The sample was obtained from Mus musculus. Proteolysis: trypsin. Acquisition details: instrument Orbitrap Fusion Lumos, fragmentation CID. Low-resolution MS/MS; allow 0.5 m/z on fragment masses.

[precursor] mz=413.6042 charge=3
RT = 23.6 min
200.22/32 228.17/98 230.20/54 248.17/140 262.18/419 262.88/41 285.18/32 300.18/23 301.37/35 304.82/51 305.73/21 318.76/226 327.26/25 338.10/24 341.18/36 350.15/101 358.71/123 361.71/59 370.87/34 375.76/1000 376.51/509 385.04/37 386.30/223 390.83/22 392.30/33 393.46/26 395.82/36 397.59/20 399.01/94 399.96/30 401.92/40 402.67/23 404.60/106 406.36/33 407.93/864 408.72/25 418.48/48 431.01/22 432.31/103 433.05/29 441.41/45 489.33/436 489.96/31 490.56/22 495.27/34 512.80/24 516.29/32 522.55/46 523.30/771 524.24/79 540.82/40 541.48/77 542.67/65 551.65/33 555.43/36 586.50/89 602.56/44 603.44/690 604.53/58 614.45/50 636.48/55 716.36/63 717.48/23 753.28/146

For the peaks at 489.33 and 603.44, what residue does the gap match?
A difference of 114.11 is observed; it matches asparagine (N), residue mass 114.04.

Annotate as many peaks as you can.
b5(2+) (375.76), precursor-H2O(3+) (407.93), b3 (523.30), y3 (603.44), y2 (489.33), b3(2+) (262.18), b4(2+) (318.76), b2 (386.30), y4(2+) (358.71), b6(2+) (432.31), y3-NH3 (586.50), b3 13C (524.24), y3 13C (604.53), b4 (636.48)

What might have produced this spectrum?
1) (tmt)-GVHINIK(tmt) (prob. 0.95)

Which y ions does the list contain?
y2, y3 and y4.

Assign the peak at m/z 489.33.
m/z 489.33 is assigned as y2, that is, the last 2 residues (IK), charge 1+.